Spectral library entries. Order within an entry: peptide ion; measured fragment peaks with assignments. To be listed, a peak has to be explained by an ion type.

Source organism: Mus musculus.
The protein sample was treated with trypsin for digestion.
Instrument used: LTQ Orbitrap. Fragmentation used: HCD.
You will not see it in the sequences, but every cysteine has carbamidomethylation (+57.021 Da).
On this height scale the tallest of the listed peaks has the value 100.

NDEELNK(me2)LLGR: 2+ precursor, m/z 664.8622
158.09	12	y1-NH3
175.12	31	y1
202.08	17	a2
213.05	11	b2-NH3
215.11	14	y2-NH3
217.08	4	int(DE-CO)
230.08	50	b2
232.14	22	y2
241.08	4	int(EE-H2O)
245.08	12	int(DE)
259.09	11	int(EE)
307.72	8	y5++
328.20	6	y3-NH3
341.11	4	b3-H2O
342.09	10	b3-NH3
345.22	23	y3
356.23	4	y6-NH3++
359.12	31	b3
364.74	14	y6++
374.12	6	int(DEE)
384.26	13	int(LNK(me2))
412.77	3	y7-NH3++
421.28	48	y7++
458.31	38	y4
470.15	3	b4-H2O
471.14	4	b4-NH3
476.80	10	y8-H2O++
477.30	7	y8-NH3++
485.81	39	y8++
488.16	16	b4
497.35	7	int(LNK(me2)L)
513.31	6	int(ELNK(me2))
541.32	45	y9-H2O++
541.82	18	y9-NH3++
550.33	100	y9++
597.41	5	y5-NH3
598.84	4	y10-H2O++
599.33	7	y10-NH3++
607.84	31	y10++
614.44	24	y5
655.86	12	parent-H2O++
656.35	73	parent-NH3++
711.45	16	y6-NH3
728.48	55	y6
841.56	48	y7
843.42	7	a7
854.39	9	b7-NH3
871.41	22	b7
952.59	5	y8-H2O
953.58	6	y8-NH3
967.47	6	b8-NH3
970.61	37	y8
984.49	11	b8
1099.65	27	y9
1214.66	8	y10
Confidence: fairly high, 90%

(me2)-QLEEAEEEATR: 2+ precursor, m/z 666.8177
129.10	100	a1
175.12	24	y1
242.19	11	a2
330.13	7	int(EEA)
347.20	5	y3
476.24	9	y4
599.31	5	b5
605.29	9	y5
734.33	8	y6
805.37	26	y7
916.42	8	y8-H2O
934.41	25	y8
1045.45	7	y9-H2O
1063.46	30	y9
1158.54	7	b10
1176.54	97	y10
Confidence: fairly high, 90%